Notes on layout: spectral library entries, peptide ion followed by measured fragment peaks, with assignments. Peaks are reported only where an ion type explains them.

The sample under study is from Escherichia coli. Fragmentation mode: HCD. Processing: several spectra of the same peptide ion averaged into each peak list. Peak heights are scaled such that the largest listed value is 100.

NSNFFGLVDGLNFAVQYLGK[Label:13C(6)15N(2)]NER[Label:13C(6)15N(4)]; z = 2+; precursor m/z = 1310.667
120.081	69	imm(F)
136.075	35	imm(Y)
184.071	9	b2-H2O
185.055	18	b2-NH3
185.127	43	y1
194.137	9	internal GK[Label:13C(6)15N(2)]
202.082	100	b2
205.097	8	internal FG
234.123	21	internal NF-CO
262.118	23	internal NF
267.148	10	internal FF-CO
295.143	9	internal FF
298.114	14	b3-H2O
299.098	18	b3-NH3
314.169	14	y2
316.124	46	b3
349.150	13	internal SNF
352.164	14	internal FFG
428.211	18	y3
435.197	10	a4
446.165	11	b4-NH3
463.192	35	b4
564.320	11	y4
621.342	48	y5
650.254	8	b6-NH3
734.425	26	y6
897.489	30	y7
1025.547	32	y8
1124.615	21	y9
1195.652	23	y10
1342.719	13	y11
1456.764	18	y12
1626.867	27	y14
1741.895	15	y15
P(correct): 99%

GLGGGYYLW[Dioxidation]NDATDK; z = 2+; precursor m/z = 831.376
129.103	31	y1-H2O
130.087	15	y1-NH3
136.076	100	imm(Y)
143.118	69	a2
147.113	30	y1
171.113	24	b2
228.135	9	b3
245.115	8	y2-NH3
262.141	15	y2
278.114	33	internal GGY
335.136	11	internal GGGY
363.189	21	y3
434.224	24	y4
448.147	8	internal W[Dioxidation]ND
487.232	9	b6-H2O
549.253	12	y5
663.295	18	y6
864.339	16	y7-NH3
881.367	29	y7
994.448	39	y8
1157.511	38	y9
P(correct): 99%